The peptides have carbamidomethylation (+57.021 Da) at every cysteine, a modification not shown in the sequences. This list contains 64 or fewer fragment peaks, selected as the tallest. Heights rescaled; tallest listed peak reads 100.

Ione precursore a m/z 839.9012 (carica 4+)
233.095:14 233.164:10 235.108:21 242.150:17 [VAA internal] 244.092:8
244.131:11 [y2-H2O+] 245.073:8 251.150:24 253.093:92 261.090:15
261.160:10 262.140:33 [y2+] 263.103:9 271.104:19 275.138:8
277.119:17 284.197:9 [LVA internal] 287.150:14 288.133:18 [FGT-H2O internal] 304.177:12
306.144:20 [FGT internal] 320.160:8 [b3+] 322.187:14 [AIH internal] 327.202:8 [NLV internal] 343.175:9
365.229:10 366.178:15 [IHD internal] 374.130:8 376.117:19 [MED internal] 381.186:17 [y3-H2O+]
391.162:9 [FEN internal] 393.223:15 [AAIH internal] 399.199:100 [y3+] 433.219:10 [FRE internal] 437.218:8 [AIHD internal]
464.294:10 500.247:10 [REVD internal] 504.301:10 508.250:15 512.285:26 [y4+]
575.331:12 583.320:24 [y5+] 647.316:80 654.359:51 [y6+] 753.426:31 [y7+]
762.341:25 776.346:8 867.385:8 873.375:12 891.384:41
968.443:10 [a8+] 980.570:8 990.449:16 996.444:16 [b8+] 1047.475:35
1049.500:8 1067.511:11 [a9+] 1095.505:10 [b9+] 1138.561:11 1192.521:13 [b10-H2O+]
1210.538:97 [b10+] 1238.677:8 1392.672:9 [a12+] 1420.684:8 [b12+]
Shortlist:
1) YGVEDFREVDPIFGTMEDFENLVAAIHDK	0.90
PTMs: none
Monoisotopic mass: 3355.5707 Da
Precursor error: +1.5 ppm
Bonds covered: 11 of 28
Protein's organism: Homo sapiens

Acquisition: Taxonomy: Homo sapiens. The sample: material: urinary exosomes. The proteins had been digested by trypsin. These are HCD spectra.